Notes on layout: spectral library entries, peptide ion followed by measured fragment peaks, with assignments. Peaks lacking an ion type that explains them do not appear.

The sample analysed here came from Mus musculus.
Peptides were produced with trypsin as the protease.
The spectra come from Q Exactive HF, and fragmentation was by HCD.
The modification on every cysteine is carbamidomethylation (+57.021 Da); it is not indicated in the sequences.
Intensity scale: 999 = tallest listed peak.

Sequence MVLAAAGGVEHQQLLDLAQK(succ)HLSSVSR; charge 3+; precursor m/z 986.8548
101.071	62	imm(Q)
104.053	122	imm(M)
110.072	185	imm(H)
157.134	50	int. LA-CO
175.119	175	y1
185.128	104	int. LA
185.166	37	int. VL-CO
203.121	999	a2
213.160	58	int. VL
231.116	992	b2
256.167	120	int. LAA
262.150	123	y2
284.196	89	int. VLA
327.202	57	int. LAAA
344.200	472	b3
355.234	91	int. QLL
361.220	40	y3
393.216	56	y7++
415.238	226	b4
448.252	107	y4
486.275	139	b5
507.273	78	y8++
535.283	263	y5
557.310	61	b6
606.820	64	y10++
648.368	201	y6
663.361	73	y11++
785.428	300	y7
872.452	54	y24+++
910.146	72	y25+++
910.488	152	y25+++ iso1
953.505	43	y16-NH3++
1013.536	117	y8
1030.542	61	y17++
1095.069	50	y18++
1141.592	115	y9
1173.109	55	y20++
1193.121	42	y21-NH3++
1201.634	162	y21++
1212.621	120	y10
1228.618	39	y22-NH3++
1237.149	151	y22++
1264.160	34	y23-NH3++
1272.664	154	y23++
1308.176	141	y24++
1325.715	100	y11
1364.724	85	y25++
Reliability: 99%

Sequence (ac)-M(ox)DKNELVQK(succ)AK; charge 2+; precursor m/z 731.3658
101.071	62	imm(Q)
129.102	999	y1-H2O
130.086	181	y1-NH3
147.113	362	y1
162.058	52	a1
190.053	555	b1
200.139	98	y2-H2O
201.123	123	y2-NH3
218.149	418	y2
241.081	52	b2-CH4SO
287.068	30	b2-H2O
305.078	50	b2
369.176	85	b3-CH4SO
433.174	31	b3
446.261	367	y3
483.220	72	b4-CH4SO
529.203	36	b4-H2O
530.189	55	b4-NH3
547.213	78	b4
556.309	106	y4-H2O
557.294	145	y4-NH3
574.317	275	y4
579.328	123	y9++
612.261	79	b5-CH4SO
628.332	30	y10-NH3++
636.847	72	y10++
673.390	242	y5
676.261	88	b5
699.365	387	parent-CH4SO++
722.363	47	parent-H2O++
722.847	42	parent-NH3++
772.326	32	b6-NH3
786.471	190	y6
789.342	48	b6
888.408	43	b7
897.498	34	y7-H2O
915.512	178	y7
952.475	34	b8-CH4SO
1012.530	39	y8-NH3
1016.466	43	b8
1029.554	333	y8
1157.645	29	y9
1272.685	66	y10
Reliability: 99%

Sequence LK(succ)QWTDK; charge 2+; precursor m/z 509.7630
101.071	132	imm(Q)
129.102	999	y1-H2O
130.086	399	y1-NH3
147.112	560	y1
159.091	251	imm(W)
244.131	43	y2-H2O
262.139	305	y2
342.201	281	b2
363.186	325	y3
470.262	90	b3
549.263	271	y4
659.313	160	y5-H2O
660.297	322	y5-NH3
677.323	282	y5
905.436	232	y6
Reliability: 99%

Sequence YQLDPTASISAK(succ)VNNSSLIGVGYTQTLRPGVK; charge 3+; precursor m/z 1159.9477
101.071	17	imm(Q)
129.103	59	y1-H2O
136.076	877	imm(Y)
147.113	19	y1
171.113	29	int. IG
181.097	487	int. PT-H2O
199.108	40	int. PT
201.124	25	int. SI
214.155	14	int. QL-CO
229.094	19	int. NN
242.150	23	int. QL
252.134	54	int. PTA-H2O
254.150	16	int. PGV
264.135	53	a2
270.145	56	int. PTA
275.103	200	b2-NH3
292.129	999	b2
296.124	22	int. DPT-H2O
300.156	15	int. AK(succ)
314.136	18	int. DPT
357.177	118	int. QLD
369.179	12	int. SAK(succ)-H2O
385.175	22	int. DPTA
387.188	55	int. SAK(succ)
400.256	131	y4
405.214	97	b3
470.263	26	int. PTASI
503.213	55	b4-NH3
520.241	143	b4
556.358	50	y5
610.342	32	y11++
669.442	15	y6
688.390	34	y13++
718.343	11	b6
744.933	15	y14++
770.491	25	y7
789.379	31	b7
876.411	13	b8
898.558	18	y8
971.479	12	b9-H2O
989.497	11	b9
999.598	30	y9
1002.544	14	y19++
1003.047	19	y19++ iso1
1052.088	12	y20++
1052.581	21	y20++ iso1
1162.655	11	y10
1201.665	11	y22++
1219.681	79	y11
1245.178	24	y23++
1245.673	54	y23++ iso1
1318.754	15	y12
1345.242	13	y25++
1345.734	27	y25++ iso1
1375.770	86	y13
1479.799	27	y28++
1480.294	82	y28++ iso1
1488.858	21	y14
Reliability: 99%